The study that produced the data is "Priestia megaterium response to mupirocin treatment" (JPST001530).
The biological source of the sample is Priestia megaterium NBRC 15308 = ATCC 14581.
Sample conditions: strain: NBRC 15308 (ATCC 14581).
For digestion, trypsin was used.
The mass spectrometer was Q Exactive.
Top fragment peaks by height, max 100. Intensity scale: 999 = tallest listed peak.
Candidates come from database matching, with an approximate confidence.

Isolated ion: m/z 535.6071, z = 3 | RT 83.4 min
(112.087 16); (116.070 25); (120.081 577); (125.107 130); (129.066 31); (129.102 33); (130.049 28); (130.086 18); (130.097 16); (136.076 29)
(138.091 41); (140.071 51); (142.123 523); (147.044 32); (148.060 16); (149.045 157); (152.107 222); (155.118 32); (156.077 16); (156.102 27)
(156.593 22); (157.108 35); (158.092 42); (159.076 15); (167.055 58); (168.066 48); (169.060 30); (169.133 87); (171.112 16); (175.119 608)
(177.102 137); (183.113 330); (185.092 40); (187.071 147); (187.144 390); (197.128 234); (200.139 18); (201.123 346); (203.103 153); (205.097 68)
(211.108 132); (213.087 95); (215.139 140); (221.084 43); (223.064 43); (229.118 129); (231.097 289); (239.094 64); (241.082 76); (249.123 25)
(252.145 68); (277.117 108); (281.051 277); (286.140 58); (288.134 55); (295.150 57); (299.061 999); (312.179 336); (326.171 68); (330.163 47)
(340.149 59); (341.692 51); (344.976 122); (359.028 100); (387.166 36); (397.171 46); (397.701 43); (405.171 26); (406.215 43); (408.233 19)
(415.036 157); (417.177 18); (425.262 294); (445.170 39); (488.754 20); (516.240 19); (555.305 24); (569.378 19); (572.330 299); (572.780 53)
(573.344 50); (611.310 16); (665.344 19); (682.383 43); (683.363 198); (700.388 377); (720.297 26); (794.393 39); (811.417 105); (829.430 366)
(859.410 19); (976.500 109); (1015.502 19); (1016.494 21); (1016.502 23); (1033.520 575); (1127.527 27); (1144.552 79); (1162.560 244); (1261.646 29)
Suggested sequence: LTEVEGFEQFLHR (prob. 0.99)
Calculated mass: 1603.7995 Da; Mass error: +0.0 ppm; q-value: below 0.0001; Protein's organism: Priestia megaterium; Observed mass: 1603.799 Da; Stretches of unproven order: L1-T2, E3-V4
What each peak is: 112.09 is R-17 immonium, 120.08 is F immonium, 156.59 is y2(2+), 157.11 is y1-18, 158.09 is y1-17, 159.08 is int(EG-28), 169.06 is int(EG-18), 175.12 is y1, 177.10 is int(GF-28), 187.07 is int(EG), 187.14 is a2, 197.13 is b2-18, 201.12 is int(EV-28), 203.10 is int(TE-28), 205.10 is int(GF), 211.11 is int(EV-18), 213.09 is int(TE-18), 215.14 is b2, 229.12 is int(EV), 231.10 is int(TE), 249.12 is int(FE-28), 277.12 is int(FE), 286.14 is int(VEG), 295.15 is y2-17, 312.18 is y2, 326.17 is b3-18, 330.16 is int(TEV), 406.22 is y6-18(2+), 408.23 is y3-17, 425.26 is y3, 488.75 is y7(2+), 555.31 is y4-17, 572.33 is y4, 572.78 is y9-18(2+), 683.36 is y5-17, 700.39 is y5, 811.42 is y6-18, 829.43 is y6, 976.50 is y7, 1015.50 is y8-18, 1016.49 is y8-17, 1016.50 is y8-18 iso1, 1033.52 is y8, 1144.55 is y9-18, 1162.56 is y9